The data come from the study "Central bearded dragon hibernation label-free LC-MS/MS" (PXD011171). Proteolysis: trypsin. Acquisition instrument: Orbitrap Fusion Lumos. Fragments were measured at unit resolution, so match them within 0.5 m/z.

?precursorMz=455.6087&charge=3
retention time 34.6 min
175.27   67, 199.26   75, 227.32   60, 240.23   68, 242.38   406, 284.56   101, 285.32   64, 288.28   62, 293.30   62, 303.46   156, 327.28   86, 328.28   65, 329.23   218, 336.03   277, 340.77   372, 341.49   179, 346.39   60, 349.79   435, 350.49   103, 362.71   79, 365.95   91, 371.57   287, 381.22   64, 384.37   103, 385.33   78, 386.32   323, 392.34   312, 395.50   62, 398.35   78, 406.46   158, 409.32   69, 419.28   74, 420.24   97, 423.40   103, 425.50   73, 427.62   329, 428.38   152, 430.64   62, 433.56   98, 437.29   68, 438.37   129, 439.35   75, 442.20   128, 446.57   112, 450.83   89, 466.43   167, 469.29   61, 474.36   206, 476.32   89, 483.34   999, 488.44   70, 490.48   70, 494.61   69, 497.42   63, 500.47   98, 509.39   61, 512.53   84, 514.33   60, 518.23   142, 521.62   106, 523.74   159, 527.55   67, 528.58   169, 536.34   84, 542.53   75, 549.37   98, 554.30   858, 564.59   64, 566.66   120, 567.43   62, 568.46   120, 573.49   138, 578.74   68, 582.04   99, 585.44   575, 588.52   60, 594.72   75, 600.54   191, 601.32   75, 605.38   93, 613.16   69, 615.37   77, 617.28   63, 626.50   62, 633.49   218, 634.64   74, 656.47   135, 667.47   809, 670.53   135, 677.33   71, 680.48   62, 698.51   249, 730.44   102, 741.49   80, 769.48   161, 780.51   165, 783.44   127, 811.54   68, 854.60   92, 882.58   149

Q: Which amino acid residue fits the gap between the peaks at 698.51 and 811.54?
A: Taking the difference yields 113.03, in agreement with leucine or isoleucine (L/I), residue mass 113.08.

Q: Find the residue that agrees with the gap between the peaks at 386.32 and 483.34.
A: Gap 97.02: proline (P), residue mass 97.05.

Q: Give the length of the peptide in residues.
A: 13 residues long.

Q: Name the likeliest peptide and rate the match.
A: {"RTAQKIIAPPGGR": "99%"}

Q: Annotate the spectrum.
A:
| m/z | ion |
|---|---|
| 175.27 | y1 |
| 240.23 | b2-H2O |
| 242.38 | y5²⁺ |
| 329.23 | b3 |
| 340.77 | b6-H2O²⁺ |
| 349.79 | b6²⁺ |
| 386.32 | y4 |
| 406.46 | b7²⁺ |
| 483.34 | y5 |
| 490.48 | b9²⁺ |
| 554.30 | y6 or y11²⁺ |
| 585.44 | b5 |
| 667.47 | y7 |
| 680.48 | b6-H2O |
| 698.51 | b6 |
| 780.51 | y8 |
| 811.54 | b7 |
| 882.58 | b8 |

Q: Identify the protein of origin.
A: Dihydropyrimidinase-related protein 4 isoform X1 (DPYSL4, A0ABM5G1G1), residues 670 to 682.